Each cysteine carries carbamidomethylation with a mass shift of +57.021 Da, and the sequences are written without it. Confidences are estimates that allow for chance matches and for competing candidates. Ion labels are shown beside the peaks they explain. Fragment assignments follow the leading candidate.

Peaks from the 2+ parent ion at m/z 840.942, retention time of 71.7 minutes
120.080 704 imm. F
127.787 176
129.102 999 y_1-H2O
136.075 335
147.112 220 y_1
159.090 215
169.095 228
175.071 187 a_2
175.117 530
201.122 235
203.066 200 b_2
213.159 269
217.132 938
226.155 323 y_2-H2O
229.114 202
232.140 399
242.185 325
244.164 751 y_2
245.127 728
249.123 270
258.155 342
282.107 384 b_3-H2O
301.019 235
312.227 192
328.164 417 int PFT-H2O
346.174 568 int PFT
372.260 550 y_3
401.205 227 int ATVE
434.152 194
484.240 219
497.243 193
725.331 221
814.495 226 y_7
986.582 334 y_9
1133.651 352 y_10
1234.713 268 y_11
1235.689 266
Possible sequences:
1. DSPFTFTATVEIKPK	almost certain
PTMs: none; Monoisotopic mass: 1679.8770 Da; Bond coverage: 8 of 14; Taxon: Nitrospira moscoviensis; Residues the ladder does not order: D1-S2, P3-F4, T7-A8, T9-I12

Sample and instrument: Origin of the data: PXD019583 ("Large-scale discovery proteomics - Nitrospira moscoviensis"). Sample source (organism): Nitrospira moscoviensis. Experimental condition: run type: fraction series; strain: M-1; genome: NZ_CP011801.1; material: cells; medium: NOB mineral salts medium with nitrite; setting: membrane bioreactor, steady state; extract: soluble protein fraction, high pH reversed-phase fractionated; fraction: high pH fraction 6. The enzyme used for digestion was trypsin. The spectra were recorded on Q Exactive.